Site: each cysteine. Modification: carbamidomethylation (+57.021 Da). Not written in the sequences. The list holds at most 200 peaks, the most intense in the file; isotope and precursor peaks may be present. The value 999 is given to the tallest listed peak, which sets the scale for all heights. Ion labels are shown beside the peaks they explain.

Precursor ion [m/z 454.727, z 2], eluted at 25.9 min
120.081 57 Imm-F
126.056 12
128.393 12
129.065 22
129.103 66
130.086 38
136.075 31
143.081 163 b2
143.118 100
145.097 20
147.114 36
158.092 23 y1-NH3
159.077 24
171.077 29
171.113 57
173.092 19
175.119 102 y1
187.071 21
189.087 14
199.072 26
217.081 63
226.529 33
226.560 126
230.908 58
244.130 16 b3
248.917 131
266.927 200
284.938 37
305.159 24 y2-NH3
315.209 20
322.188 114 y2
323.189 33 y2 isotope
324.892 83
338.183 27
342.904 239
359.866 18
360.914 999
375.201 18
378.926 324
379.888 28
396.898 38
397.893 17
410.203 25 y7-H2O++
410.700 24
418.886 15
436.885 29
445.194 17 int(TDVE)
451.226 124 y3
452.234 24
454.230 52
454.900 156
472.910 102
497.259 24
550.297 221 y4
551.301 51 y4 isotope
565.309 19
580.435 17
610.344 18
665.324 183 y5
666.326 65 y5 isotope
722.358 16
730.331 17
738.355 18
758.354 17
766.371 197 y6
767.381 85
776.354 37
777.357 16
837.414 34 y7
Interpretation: AATDVEFR
Confidence in the match: 0.99
Modifications: none
Theoretical neutral mass: 907.4399 Da
Bonds covered: 7 of 7
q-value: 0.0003
Neutral mass: 907.439 Da
Stretches of unproven order: none

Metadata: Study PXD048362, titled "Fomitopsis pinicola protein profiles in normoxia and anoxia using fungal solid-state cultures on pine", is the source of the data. The analysed material came from Fomitopsis pinicola. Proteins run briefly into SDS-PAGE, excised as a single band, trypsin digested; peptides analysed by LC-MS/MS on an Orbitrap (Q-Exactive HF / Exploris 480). Digest: trypsin. Note that the instrument was Orbitrap Exploris 480.